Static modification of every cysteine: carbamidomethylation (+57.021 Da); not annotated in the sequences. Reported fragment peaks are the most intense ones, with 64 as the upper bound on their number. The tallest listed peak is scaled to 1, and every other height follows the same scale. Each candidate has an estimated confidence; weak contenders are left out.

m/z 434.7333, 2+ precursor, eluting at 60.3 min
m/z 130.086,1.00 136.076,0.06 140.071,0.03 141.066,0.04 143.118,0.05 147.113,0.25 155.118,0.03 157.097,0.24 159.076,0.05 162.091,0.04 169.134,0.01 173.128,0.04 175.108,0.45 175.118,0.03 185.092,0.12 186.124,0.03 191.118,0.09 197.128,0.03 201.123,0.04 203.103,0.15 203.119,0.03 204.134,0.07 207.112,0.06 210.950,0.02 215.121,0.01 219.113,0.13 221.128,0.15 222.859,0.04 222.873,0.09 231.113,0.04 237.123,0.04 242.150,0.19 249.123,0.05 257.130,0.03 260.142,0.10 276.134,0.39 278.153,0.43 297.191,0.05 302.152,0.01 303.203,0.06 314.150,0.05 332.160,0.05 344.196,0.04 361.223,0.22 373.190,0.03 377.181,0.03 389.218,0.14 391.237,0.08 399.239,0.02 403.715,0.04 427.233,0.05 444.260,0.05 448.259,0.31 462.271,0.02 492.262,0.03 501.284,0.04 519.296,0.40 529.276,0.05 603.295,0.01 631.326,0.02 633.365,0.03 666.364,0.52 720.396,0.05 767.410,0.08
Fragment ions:
147.113	y1
278.153	y2
391.237	y3
448.259	y4
519.296	y5
666.364	y6
767.410	y7
203.103	b2
130.086	y1-NH3
260.142	y2-H2O
185.092	b2-H2O
332.160	b3-H2O
175.108	a2
191.118	internal FA-CO
219.113	internal FA
221.128	internal TF-CO
231.113	internal TF-H2O
242.150	internal AGL
249.123	internal TF
276.134	internal FAG
302.152	internal GLM
373.190	internal AGLM
377.181	internal TFAG
389.218	internal FAGL
Best candidate: TTFAGLMK
ID confidence: 0.99
Competing matches: nothing close
Calculated monoisotopic mass: 867.4524 Da | Matched intensity: 73% | Bond coverage: 7 of 7 | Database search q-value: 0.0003 | Organism: Cajanus cajan | Observed mass: 867.452 Da

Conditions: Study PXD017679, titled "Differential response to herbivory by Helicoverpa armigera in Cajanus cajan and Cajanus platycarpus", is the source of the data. Origin (species): Cajanus cajan. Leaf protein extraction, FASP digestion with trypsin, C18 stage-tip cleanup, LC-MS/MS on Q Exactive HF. Sample conditions: material: leaf. The peptides come from proteins digested with trypsin. The experiment used Q Exactive HF as its mass spectrometer.